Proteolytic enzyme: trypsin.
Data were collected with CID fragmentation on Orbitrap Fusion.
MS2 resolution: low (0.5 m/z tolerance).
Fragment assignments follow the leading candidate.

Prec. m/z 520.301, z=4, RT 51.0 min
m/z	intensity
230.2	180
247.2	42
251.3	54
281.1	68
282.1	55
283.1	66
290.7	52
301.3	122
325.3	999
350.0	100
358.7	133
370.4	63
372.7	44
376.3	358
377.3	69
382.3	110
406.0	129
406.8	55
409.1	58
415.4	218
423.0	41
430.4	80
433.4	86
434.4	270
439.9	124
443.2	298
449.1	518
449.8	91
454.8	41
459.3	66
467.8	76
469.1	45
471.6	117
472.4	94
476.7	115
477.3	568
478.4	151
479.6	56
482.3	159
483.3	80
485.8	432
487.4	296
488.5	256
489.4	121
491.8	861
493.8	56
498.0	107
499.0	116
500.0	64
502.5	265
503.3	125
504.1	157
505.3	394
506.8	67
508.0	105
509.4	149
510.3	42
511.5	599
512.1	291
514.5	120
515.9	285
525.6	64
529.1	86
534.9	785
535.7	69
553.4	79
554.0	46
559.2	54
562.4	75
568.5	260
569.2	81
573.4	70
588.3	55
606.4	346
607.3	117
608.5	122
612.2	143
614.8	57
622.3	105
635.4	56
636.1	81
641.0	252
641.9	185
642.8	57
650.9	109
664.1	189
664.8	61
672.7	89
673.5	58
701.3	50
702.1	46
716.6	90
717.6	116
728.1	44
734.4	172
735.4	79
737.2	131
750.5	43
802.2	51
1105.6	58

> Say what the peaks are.
y(1) = 376.3 | y(2) = 477.3 | y(3) = 606.4 | y(4) = 734.4 | y(6)++ = 467.8 | y(8) = 1105.6 | y(8)++ = 553.4 | b(4)++ = 487.4 | b(7)++ = 622.3 | b(8)+++ = 449.1 | b(9)++ = 737.2 | b(9)+++ = 491.8 | b(10)+++ = 534.9 | y(3)-H2O = 588.3 | b(8)-H2O++ = 664.1 | y(1) iso1 = 377.3 | y(2) iso1 = 478.4 | y(3) iso1 = 607.3 | y(4) iso1 = 735.4

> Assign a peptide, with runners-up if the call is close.
(tmt)-RDK(tmt)DGNVTQETK(tmt) (0.99)